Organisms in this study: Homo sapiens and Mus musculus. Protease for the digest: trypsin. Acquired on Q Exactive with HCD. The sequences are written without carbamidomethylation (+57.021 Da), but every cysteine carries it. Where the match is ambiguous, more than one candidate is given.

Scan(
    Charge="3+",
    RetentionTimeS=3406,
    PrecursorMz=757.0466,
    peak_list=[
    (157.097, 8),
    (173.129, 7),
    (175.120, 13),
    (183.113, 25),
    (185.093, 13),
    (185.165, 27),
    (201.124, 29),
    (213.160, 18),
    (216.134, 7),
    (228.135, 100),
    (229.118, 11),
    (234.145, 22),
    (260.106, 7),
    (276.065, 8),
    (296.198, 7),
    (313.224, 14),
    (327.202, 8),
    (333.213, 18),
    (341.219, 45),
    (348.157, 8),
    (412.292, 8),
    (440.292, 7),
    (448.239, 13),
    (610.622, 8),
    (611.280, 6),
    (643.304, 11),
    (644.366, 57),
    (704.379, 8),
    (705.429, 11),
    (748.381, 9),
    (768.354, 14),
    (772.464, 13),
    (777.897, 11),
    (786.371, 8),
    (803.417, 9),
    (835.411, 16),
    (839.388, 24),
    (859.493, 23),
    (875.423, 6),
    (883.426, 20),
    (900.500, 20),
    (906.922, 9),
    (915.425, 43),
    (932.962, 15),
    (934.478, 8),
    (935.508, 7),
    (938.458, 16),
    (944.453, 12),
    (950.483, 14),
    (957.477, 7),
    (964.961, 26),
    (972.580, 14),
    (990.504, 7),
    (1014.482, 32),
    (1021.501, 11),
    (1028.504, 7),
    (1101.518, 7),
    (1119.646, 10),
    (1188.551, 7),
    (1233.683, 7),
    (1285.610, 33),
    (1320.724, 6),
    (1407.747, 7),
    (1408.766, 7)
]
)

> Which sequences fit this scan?
GAVLVCDM[Oxidation]SSNFLSKPVDVSK
Confidence in the match: very strong

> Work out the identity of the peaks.
- internal-LS-CO, 173.129
- internal-LS-H2O, 183.113
- internal-VL-CO, 185.165
- internal-LS, 201.124
- internal-VL, 213.160
- y2-H2O, 216.134
- b3, 228.135
- y2, 234.145
- internal-VC, 260.106
- internal-CD, 276.065
- a4, 313.224
- y3, 333.213
- b4, 341.219
- a5, 412.292
- b5, 440.292
- y4, 448.239
- y6, 644.366
- y13^2, 704.379
- y7, 772.464
- y14^2, 777.897
- y15^2, 835.411
- y8, 859.493
- y16-CH4SO^2, 883.426
- y16-NH3^2, 906.922
- y16^2, 915.425
- y17-CH4SO^2, 932.962
- y17^2, 964.961
- y9, 972.580
- y18^2, 1021.501
- y10, 1119.646
- y11, 1233.683
- y12, 1320.724
- y13, 1407.747

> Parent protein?
Phosphoserine aminotransferase (PSAT1, Q9Y617, Homo sapiens), residues 170 to 190.

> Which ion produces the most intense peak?
That's b3 at m/z 228.135, in other words the first 3 residues (GAV), charge 1+.

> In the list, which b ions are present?
b3, b4 and b5.